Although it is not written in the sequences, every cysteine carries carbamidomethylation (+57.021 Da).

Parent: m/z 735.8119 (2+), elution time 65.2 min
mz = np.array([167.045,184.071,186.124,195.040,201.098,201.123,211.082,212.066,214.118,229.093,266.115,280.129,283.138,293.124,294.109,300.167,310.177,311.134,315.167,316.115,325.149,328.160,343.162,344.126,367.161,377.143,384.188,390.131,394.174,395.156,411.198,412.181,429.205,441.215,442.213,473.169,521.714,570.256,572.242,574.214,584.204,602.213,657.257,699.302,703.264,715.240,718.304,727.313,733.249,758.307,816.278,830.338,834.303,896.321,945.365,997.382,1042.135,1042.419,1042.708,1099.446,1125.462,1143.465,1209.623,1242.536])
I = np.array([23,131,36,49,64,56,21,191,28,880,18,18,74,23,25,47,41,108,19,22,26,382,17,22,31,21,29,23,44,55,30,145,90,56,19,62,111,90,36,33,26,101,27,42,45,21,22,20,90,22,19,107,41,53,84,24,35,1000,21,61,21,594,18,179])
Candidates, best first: {"NNVTPDMEEMYK": "confident"}
Elemental formula: C61H95N15O23S2
Calculated monoisotopic mass: 1469.6167 Da
Intensity explained: 81%
Neutral mass: 1469.609 Da
Matched peaks: 186.124 (internal NV-CO), 201.098 (a2), 201.123 (internal VT), 211.082 (b2-H2O), 212.066 (b2-NH3), 214.118 (internal NV), 229.093 (b2), 300.167 (a3), 310.177 (y2), 311.134 (b3-NH3), 315.167 (internal NVT), 328.160 (b3), 344.126 (internal PDM), 390.131 (internal MEE), 411.198 (b4-H2O), 412.181 (b4-NH3), 429.205 (b4), 441.215 (y3), 473.169 (internal PDME), 521.714 (y8++), 570.256 (y4), 572.242 (y9++), 602.213 (internal PDMEE), 699.302 (y5), 733.249 (internal PDMEEM), 830.338 (y6), 945.365 (y7), 1042.419 (y8), 1125.462 (y9-H2O), 1143.465 (y9), 1242.536 (y10)

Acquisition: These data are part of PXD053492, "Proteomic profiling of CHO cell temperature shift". The sample derives from Cricetulus griseus. The proteins were cleaved with trypsin. For these measurements the instrument was Orbitrap Eclipse and fragmentation was done by HCD.